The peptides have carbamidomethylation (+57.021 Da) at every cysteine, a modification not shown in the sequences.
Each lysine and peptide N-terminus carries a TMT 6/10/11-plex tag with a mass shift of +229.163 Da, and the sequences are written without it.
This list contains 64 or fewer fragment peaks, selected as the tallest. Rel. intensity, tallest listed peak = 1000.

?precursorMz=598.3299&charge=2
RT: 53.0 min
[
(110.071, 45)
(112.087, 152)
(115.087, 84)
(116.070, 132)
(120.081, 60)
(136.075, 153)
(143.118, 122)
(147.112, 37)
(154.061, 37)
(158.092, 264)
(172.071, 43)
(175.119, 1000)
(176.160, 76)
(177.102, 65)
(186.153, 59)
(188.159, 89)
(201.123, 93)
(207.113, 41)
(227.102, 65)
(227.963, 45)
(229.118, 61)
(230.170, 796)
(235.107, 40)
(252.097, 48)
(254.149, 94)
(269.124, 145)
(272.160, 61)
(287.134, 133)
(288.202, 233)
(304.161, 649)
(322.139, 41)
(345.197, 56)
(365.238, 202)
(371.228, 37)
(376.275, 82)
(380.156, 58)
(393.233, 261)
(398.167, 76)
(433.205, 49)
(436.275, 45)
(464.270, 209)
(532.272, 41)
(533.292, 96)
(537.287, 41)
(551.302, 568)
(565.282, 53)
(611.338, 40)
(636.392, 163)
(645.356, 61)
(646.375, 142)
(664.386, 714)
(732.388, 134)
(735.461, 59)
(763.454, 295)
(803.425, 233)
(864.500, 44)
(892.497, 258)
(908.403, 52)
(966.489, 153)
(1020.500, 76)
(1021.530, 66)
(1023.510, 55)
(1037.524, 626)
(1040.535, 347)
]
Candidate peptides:
1) YASLVEER [0.99]
Formula: C50[13C]4H87N12[15N]O17
Organism: Drosophila melanogaster
Observed mass: 1194.645 Da
Stretches of unproven order: none
What each peak is:
[
(110.071, 45) <unknown>
(112.087, 152) <imm(R-NH3)>
(115.087, 84) <unknown>
(116.070, 132) <unknown>
(120.081, 60) <unknown>
(136.075, 153) <imm(Y)>
(143.118, 122) <unknown>
(147.112, 37) <unknown>
(154.061, 37) <unknown>
(158.092, 264) <y1-NH3>
(172.071, 43) <unknown>
(175.119, 1000) <y1>
(176.160, 76) <unknown>
(177.102, 65) <unknown>
(186.153, 59) <unknown>
(188.159, 89) <unknown>
(201.123, 93) <int SL>
(207.113, 41) <unknown>
(227.102, 65) <unknown>
(227.963, 45) <unknown>
(229.118, 61) <int VE>
(230.170, 796) <whole tag>
(235.107, 40) <unknown>
(252.097, 48) <unknown>
(254.149, 94) <int ASL-H2O>
(269.124, 145) <unknown>
(272.160, 61) <int ASL>
(287.134, 133) <y2-NH3>
(288.202, 233) <unknown>
(304.161, 649) <y2>
(322.139, 41) <unknown>
(345.197, 56) <unknown>
(365.238, 202) <a1>
(371.228, 37) <int ASLV>
(376.275, 82) <unknown>
(380.156, 58) <unknown>
(393.233, 261) <b1>
(398.167, 76) <unknown>
(433.205, 49) <y3>
(436.275, 45) <a2>
(464.270, 209) <b2>
(532.272, 41) <y4>
(533.292, 96) <b3-H2O>
(537.287, 41) <unknown>
(551.302, 568) <b3>
(565.282, 53) <unknown>
(611.338, 40) <unknown>
(636.392, 163) <a4>
(645.356, 61) <y5>
(646.375, 142) <b4-H2O>
(664.386, 714) <b4>
(732.388, 134) <y6>
(735.461, 59) <a5>
(763.454, 295) <b5>
(803.425, 233) <y7>
(864.500, 44) <a6>
(892.497, 258) <b6>
(908.403, 52) <unknown>
(966.489, 153) <unknown>
(1020.500, 76) <unknown>
(1021.530, 66) <b7>
(1023.510, 55) <unknown>
(1037.524, 626) <unknown>
(1040.535, 347) <unknown>
]

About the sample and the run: The specimen is from Drosophila melanogaster. Digested with trypsin. For these measurements the instrument was Orbitrap Fusion and fragmentation was done by HCD.